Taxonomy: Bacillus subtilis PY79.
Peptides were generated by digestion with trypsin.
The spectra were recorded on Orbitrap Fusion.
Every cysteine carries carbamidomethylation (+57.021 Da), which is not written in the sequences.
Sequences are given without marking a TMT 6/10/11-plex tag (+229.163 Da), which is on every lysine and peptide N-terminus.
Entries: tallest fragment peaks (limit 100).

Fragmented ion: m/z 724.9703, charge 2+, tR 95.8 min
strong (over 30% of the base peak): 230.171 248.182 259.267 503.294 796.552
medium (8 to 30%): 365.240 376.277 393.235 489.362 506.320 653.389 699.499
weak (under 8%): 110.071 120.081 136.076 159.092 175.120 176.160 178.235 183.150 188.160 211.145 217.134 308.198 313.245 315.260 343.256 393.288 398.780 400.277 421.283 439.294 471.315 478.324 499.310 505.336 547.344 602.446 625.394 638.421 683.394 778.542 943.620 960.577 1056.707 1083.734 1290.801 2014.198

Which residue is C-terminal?
Residue: lysine (K).

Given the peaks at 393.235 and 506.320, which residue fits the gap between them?
The gap is 113.085, which matches leucine or isoleucine (L/I), residue mass 113.084.

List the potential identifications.
YLFPPLLK
Certainty: 0.99
Could also be: none found

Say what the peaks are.
120.081: immonium F; 136.076: immonium Y; 183.150: int(PL-CO); 211.145: int(PL); 230.171: cleaved tag; 308.198: int(PPL); 365.240: a1+; 376.277: y1+; 393.235: b1+; 398.780: y5++; 421.283: int(PPLL); 478.324: a2+; 489.362: y2+; 506.320: b2+; 602.446: y3+; 625.394: a3+; 653.389: b3+; 699.499: y4+; 796.552: y5+; 943.620: y6+; 960.577: b6+; 1056.707: y7+

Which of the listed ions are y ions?
y1, y2, y3, y4, y5, y6 and y7.

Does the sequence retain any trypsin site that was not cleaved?
The peptide contains none.